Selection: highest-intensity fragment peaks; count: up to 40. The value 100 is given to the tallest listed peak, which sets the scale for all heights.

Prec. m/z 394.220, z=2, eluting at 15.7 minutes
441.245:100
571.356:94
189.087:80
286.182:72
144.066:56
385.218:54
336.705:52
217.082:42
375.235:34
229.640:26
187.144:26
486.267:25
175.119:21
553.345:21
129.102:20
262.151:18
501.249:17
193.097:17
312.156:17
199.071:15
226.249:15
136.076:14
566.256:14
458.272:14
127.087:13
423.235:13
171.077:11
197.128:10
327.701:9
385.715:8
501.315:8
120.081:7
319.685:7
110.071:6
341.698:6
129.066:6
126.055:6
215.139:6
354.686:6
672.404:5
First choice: no reliable match
Precursor neutral mass: 786.425 Da

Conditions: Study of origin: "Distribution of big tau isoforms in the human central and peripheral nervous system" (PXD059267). This one is from Homo sapiens. Digested with trypsin. These are HCD spectra acquired on Orbitrap Exploris 480.